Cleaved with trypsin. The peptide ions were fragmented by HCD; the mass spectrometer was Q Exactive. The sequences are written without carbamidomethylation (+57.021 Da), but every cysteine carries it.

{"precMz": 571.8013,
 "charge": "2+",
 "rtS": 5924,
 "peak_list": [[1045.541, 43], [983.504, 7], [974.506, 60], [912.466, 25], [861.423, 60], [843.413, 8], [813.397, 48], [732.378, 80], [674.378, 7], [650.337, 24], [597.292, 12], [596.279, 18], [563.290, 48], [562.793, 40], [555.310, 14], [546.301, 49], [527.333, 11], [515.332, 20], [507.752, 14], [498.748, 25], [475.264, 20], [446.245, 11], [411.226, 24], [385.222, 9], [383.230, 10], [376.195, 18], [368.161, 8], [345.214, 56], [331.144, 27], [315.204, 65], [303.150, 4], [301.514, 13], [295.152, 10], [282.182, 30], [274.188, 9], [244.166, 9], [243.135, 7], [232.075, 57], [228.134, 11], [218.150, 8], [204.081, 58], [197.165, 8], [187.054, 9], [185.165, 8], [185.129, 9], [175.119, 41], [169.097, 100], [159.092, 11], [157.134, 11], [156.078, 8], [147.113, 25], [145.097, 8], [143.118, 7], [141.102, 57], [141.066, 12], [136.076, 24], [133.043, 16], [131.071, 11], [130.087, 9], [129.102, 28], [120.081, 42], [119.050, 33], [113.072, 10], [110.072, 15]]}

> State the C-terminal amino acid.
Arginine (R).

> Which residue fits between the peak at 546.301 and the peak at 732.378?
For a gap of 186.077, the match is tryptophan (W), with residue mass 186.079.

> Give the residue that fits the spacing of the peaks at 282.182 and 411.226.
Gap of 129.044 observed, consistent with residue mass 129.043 for glutamate (E).

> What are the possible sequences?
PALEWAVSNR
P(correct): 0.99

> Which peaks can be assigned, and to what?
[(169.097, "b2+"), (732.378, "y6+"), (974.506, "y8+"), (861.423, "y7+"), (141.102, "a2+"), (546.301, "y5+"), (563.290, "prec-NH3++"), (1045.541, "y9+"), (175.119, "y1+"), (562.793, "prec-H2O++"), (282.182, "b3+"), (411.226, "b4+"), (650.337, "b6-H2O+"), (475.264, "y4+"), (376.195, "y3+"), (157.134, "internal-AL-CO"), (159.092, "immonium W"), (383.230, "a4+"), (185.129, "internal-AL"), (843.413, "y7-H2O+"), (243.135, "internal-LE")]

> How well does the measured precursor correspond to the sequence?
Against the calculated m/z of 571.8013, the error is 0.0 ppm.

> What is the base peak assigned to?
m/z 169.097, ion b2+, the first 2 residues (PA), charge 1+.